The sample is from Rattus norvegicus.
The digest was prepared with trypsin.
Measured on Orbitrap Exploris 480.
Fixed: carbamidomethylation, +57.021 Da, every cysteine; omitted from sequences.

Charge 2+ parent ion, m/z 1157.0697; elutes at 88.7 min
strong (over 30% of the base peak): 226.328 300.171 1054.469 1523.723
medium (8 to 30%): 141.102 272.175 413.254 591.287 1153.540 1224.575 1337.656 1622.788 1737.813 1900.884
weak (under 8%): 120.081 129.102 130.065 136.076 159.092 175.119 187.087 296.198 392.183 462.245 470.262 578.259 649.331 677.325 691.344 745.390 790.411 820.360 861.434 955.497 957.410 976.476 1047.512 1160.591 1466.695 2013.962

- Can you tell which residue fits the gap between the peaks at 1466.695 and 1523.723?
  The peaks are 57.028 apart, matching glycine (G) with residue mass 57.021.

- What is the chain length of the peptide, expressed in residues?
  19 amino acid residues.

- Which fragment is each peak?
  y1+ +R 175.119, y3+ +WT 462.245, y4+ +E 591.287, y6+ +ND 820.360, y7+ +H 957.410, y8+ +P 1054.469, y9+ +V 1153.540, y10+ +A 1224.575, y11+ +L 1337.656, y12+ +E 1466.695, y13+ +G 1523.723, y14+ +V 1622.788, y15+ +D 1737.813, y16+ +Y 1900.884, y17+ +I 2013.962, b2+ +IW 300.171, b3+ +I 413.254, b5+ +YD 691.344, b6+ +V 790.411, b8+ +GE 976.476, b10+ +LA 1160.591, a2+ 272.175, internal IYD 392.183, internal WIYD 578.259, Y immonium 136.076, W immonium 159.092

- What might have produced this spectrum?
  IWIYDVGELAVPHNDEWTR
Certainty: confident

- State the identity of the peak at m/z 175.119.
  m/z 175.119 is labelled y1+, which refers to the last residue (R), charge 1+.